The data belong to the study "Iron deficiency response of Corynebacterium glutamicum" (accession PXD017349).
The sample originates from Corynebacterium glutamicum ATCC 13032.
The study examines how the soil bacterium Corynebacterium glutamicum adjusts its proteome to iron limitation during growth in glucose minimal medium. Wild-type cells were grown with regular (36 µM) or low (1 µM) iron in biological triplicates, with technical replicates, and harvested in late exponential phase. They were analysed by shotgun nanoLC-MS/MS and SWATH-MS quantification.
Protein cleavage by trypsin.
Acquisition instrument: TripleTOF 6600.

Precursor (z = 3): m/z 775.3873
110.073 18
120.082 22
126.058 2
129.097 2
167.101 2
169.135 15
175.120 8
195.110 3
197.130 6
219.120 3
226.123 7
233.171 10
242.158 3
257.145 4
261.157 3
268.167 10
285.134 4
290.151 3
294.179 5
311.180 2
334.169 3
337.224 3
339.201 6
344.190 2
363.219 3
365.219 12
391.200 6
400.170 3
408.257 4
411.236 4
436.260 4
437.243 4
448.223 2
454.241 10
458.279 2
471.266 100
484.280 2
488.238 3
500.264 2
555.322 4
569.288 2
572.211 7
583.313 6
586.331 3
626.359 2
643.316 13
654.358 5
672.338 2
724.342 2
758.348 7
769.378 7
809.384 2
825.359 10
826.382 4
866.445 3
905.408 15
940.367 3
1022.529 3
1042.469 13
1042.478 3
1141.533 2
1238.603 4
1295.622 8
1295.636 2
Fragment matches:
471.266,y4
120.082,F immonium
110.073,H immonium
169.135,internal PV-CO
905.408,y8
643.316,y6
1042.469,y9
365.219,internal PPVA
268.167,internal PVA
454.241,y4-NH3
175.120,y1
1295.622,y12
769.378,precursor-H2O³⁺
758.348,y7
339.201,internal PVAA
197.130,internal PV
294.179,internal PPV
285.134,y5-NH3²⁺
1238.603,y11
290.151,internal AAF
261.157,b2
1141.533,y10
Possible identities:
- FLPPVAAFADGPVHFDGDPQAR [0.90]
Explained intensity: 66%; Cleavages seen: 10 of 21; Precursor neutral mass: 2323.140 Da; Residues the ladder does not order: F1-L2, P3-D10, G17-D18, P19-A21